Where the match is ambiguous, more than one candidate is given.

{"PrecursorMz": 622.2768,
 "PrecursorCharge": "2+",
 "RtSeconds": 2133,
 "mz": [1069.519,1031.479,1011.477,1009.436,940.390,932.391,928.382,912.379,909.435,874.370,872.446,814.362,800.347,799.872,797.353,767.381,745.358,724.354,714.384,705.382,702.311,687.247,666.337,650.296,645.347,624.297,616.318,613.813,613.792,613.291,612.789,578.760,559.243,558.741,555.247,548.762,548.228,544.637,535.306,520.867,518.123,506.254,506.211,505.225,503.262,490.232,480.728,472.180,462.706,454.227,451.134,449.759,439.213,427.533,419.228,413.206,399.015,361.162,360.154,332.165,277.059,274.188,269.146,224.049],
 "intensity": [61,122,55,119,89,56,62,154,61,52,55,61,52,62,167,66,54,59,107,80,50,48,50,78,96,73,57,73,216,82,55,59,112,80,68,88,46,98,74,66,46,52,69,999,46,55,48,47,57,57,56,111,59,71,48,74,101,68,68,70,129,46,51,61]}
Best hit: SFPDFSEQMR 99%
Precursor mass error: +4.1 ppm
Matched intensity: 30%
Bonds covered: 5 of 9
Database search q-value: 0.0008
Taxon: Brucella abortus
Neutral mass: 1242.539 Da
Labelled peaks:
332.165 b3
360.154 internal FPD
505.225 y8 2+
578.760 y9 2+
650.296 y5
797.353 y6
912.379 y7
1009.436 y8

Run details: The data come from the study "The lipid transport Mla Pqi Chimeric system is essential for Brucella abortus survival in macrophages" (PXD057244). Material from Brucella abortus was analysed. Recorded for this sample: material: cell lysate; extract: Strep-tag affinity pull-down of MpcA (MagStrep XT beads). Protein digestion was performed with trypsin. MS/MS acquired on timsTOF Pro.